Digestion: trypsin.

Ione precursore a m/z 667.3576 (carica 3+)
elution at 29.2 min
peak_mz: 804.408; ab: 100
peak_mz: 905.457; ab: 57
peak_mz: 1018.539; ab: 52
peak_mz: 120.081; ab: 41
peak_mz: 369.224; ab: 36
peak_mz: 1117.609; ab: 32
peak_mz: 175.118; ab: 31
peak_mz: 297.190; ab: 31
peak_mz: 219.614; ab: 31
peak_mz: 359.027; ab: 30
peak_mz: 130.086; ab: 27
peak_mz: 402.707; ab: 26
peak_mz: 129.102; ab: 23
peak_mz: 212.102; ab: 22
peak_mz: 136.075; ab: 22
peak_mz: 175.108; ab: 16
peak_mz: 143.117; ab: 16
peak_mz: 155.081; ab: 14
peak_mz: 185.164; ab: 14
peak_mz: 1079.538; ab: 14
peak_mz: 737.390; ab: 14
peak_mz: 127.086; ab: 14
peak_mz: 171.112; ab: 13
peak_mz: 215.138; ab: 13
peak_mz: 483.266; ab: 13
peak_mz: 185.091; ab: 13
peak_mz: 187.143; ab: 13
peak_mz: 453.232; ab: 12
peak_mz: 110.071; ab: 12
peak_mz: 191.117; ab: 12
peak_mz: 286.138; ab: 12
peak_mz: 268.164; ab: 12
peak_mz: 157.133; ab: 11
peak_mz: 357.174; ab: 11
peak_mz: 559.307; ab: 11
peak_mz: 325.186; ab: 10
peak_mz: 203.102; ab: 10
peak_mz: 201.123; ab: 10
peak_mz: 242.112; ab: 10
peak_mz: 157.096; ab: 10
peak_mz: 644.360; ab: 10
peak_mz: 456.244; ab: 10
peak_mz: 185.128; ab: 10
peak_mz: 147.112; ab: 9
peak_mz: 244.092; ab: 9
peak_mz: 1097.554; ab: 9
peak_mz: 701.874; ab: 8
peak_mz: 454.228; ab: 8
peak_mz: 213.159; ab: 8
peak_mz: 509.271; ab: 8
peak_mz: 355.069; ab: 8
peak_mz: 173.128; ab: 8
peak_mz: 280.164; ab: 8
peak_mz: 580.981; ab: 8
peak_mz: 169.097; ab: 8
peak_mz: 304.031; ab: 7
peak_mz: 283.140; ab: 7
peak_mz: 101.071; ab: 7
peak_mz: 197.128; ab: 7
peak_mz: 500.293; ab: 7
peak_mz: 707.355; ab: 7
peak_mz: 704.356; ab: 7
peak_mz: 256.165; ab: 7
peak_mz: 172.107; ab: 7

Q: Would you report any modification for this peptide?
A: No modifications to list.

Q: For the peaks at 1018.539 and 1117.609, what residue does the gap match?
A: They sit 99.070 apart, and that matches valine (V) (residue mass 99.068).

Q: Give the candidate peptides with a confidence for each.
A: TTGPGLADGIVITPSHNPPR (0.99)

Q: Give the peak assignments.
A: 110.07 (immonium H) | 127.09 (internal-GP-28) | 143.12 (internal-GL-28) | 155.08 (internal-GP) | 157.13 (internal-LA-28) | 171.11 (internal-GL) | 175.11 (a2) | 175.12 (y1) | 185.09 (b2-18) | 185.13 (internal-LA) | 185.16 (internal-IV-28) | 187.14 (internal-IT-28) | 197.13 (internal-IT-18) | 203.10 (b2) | 212.10 (internal-NP) | 213.16 (internal-IV) | 215.14 (internal-IT) | 242.11 (b3-18) | 244.09 (internal-ADG) | 268.16 (internal-PGL) | 286.14 (internal-DGI) | 325.19 (internal-GPGL) | 357.17 (b4) | 369.22 (y3) | 402.71 (y7(2+)) | 453.23 (y8(2+)) | 454.23 (internal-PGLAD) | 483.27 (y4) | 509.27 (b6-18) | 559.31 (y10(2+)) | 580.98 (y17(3+)) | 644.36 (y12(2+)) | 701.87 (y13(2+)) | 707.36 (y6) | 737.39 (y14(2+)) | 804.41 (y7) | 905.46 (y8) | 1018.54 (y9) | 1117.61 (y10)